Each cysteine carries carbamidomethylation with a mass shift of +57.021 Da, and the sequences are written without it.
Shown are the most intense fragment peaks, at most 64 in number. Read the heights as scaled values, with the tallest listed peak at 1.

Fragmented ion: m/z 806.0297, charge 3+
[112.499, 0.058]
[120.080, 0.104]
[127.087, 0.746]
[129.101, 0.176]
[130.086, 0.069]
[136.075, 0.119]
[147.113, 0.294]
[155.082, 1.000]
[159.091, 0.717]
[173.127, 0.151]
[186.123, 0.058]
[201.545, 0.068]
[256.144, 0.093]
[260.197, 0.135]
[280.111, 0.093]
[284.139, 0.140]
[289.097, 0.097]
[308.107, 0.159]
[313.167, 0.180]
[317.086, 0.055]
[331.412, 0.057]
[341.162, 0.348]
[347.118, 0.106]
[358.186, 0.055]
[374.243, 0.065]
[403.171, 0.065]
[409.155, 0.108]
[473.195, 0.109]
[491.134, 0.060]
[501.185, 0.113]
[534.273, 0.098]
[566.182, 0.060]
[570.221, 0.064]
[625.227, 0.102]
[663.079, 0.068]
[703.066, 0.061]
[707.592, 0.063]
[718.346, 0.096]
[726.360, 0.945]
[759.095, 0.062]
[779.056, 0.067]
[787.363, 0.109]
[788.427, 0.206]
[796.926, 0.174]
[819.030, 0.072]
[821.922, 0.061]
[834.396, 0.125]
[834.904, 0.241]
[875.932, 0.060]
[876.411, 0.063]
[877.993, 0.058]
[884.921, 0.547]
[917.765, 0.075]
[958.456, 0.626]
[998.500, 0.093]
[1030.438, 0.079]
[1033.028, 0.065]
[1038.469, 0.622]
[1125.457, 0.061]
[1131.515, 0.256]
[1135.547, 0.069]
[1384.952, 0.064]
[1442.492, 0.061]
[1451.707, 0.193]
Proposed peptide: GPWCFTTDPSVRWEYCNLK
Est. probability: 99%
Error: -4.3 ppm
Cleavages seen: 10 of 18
Source protein: Plasminogen (PLG, P00747)
Protein's organism: Homo sapiens
Precursor neutral mass: 2415.067 Da
Matched peaks:
[112.499, 0.058] <none>
[120.080, 0.104] <imm(F)>
[127.087, 0.746] <a2>
[129.101, 0.176] <y1-H2O>
[130.086, 0.069] <y1-NH3>
[136.075, 0.119] <imm(Y)>
[147.113, 0.294] <y1>
[155.082, 1.000] <b2>
[159.091, 0.717] <imm(W)>
[173.127, 0.151] <none>
[186.123, 0.058] <none>
[201.545, 0.068] <none>
[256.144, 0.093] <internal-PW-CO>
[260.197, 0.135] <y2>
[280.111, 0.093] <internal-CF-CO>
[284.139, 0.140] <internal-PW>
[289.097, 0.097] <none>
[308.107, 0.159] <internal-CF>
[313.167, 0.180] <a3>
[317.086, 0.055] <none>
[331.412, 0.057] <none>
[341.162, 0.348] <b3>
[347.118, 0.106] <internal-WC>
[358.186, 0.055] <none>
[374.243, 0.065] <y3>
[403.171, 0.065] <none>
[409.155, 0.108] <internal-CFT>
[473.195, 0.109] <none>
[491.134, 0.060] <none>
[501.185, 0.113] <none>
[534.273, 0.098] <y4>
[566.182, 0.060] <none>
[570.221, 0.064] <none>
[625.227, 0.102] <none>
[663.079, 0.068] <none>
[703.066, 0.061] <none>
[707.592, 0.063] <none>
[718.346, 0.096] <none>
[726.360, 0.945] <y11++>
[759.095, 0.062] <none>
[779.056, 0.067] <none>
[787.363, 0.109] <none>
[788.427, 0.206] <none>
[796.926, 0.174] <none>
[819.030, 0.072] <none>
[821.922, 0.061] <none>
[834.396, 0.125] <y13++>
[834.904, 0.241] <y13++ isotope>
[875.932, 0.060] <none>
[876.411, 0.063] <y14-NH3++>
[877.993, 0.058] <none>
[884.921, 0.547] <y14++>
[917.765, 0.075] <none>
[958.456, 0.626] <y15++>
[998.500, 0.093] <none>
[1030.438, 0.079] <none>
[1033.028, 0.065] <none>
[1038.469, 0.622] <y16++>
[1125.457, 0.061] <none>
[1131.515, 0.256] <y17++>
[1135.547, 0.069] <none>
[1384.952, 0.064] <none>
[1442.492, 0.061] <none>
[1451.707, 0.193] <y11>

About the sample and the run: The analysed material came from Homo sapiens. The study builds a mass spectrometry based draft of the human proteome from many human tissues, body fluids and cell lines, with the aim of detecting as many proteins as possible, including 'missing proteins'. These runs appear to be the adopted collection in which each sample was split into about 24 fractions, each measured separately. Cleaved with trypsin. Fragmentation was carried out by HCD.